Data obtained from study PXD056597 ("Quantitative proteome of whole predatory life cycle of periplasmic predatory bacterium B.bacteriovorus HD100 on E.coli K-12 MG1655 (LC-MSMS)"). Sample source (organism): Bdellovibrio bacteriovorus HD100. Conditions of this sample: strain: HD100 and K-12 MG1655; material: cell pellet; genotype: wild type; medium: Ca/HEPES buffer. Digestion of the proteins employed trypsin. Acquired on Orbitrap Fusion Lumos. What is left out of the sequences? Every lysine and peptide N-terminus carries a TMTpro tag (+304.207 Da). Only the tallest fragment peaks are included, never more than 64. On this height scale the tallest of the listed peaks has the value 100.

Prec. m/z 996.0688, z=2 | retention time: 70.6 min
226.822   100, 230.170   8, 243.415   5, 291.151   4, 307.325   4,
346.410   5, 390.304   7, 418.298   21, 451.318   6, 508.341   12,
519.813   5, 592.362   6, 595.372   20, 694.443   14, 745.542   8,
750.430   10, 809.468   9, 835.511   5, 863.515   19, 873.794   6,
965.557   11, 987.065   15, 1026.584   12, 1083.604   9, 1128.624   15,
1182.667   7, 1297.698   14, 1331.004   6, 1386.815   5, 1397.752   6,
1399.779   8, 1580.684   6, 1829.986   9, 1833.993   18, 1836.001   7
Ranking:
- LSSTGIYGVDVSGK (99%)
Formula: C76[13C]14H149N17[15N]4O28
Calculated mass: 1990.1232 Da
Precursor mass error: -0.1 ppm
Explained intensity: 51%
Bond coverage: 11 of 13
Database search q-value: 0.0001
Observed mass: 1990.123 Da
Fragment annotation: 390.304 is a1 | 418.298 is b1 | 451.318 is y1 | 508.341 is y2 | 592.362 is b3 | 595.372 is y3 | 694.443 is y4 | 750.430 is b5 | 809.468 is y5 | 863.515 is b6 | 965.557 is y7 | 987.065 is prec-H2O²⁺ | 1026.584 is b7 | 1083.604 is b8 | 1128.624 is y8 | 1182.667 is b9 | 1297.698 is b10 | 1399.779 is y11